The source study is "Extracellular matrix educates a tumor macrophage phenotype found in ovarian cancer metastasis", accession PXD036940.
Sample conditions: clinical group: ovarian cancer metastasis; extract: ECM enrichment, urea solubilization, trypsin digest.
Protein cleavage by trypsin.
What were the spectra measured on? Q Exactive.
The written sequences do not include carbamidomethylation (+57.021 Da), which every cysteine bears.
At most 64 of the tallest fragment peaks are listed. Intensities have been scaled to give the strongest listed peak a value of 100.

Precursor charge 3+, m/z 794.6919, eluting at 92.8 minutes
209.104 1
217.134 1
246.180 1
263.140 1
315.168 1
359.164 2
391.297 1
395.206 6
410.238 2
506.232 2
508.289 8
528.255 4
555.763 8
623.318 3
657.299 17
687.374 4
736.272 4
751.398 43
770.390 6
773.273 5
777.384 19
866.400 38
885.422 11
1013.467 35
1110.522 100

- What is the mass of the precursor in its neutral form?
  It comes to 2381.054 Da, via (m/z − 1.00728) × 3.

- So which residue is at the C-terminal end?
  Arginine (R)

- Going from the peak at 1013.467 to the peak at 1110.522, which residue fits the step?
  For a gap of 97.055, the match is proline (P), with residue mass 97.053.

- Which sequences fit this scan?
  HATAFELDTDGNPFDQDIYGR
Probability correct: 0.99
Competing matches: none close

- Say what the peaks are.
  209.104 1 b2
217.134 1 ?
246.180 1 ?
263.140 1 ?
315.168 1 ?
359.164 2 ?
391.297 1 ?
395.206 6 y3
410.238 2 ?
506.232 2 ?
508.289 8 y4
528.255 4 b5
555.763 8 y9^2+
623.318 3 y5
657.299 17 b6
687.374 4 ?
736.272 4 ?
751.398 43 ?
770.390 6 b7
773.273 5 ?
777.384 19 ?
866.400 38 y7
885.422 11 b8
1013.467 35 y8
1110.522 100 y9

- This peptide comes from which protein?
  Serpin H1 (SERPINH1, P50454), residues 353 to 373.

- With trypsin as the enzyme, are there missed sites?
  None.

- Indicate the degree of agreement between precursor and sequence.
  With a calculated m/z of 794.6926, the error comes to -0.9 ppm.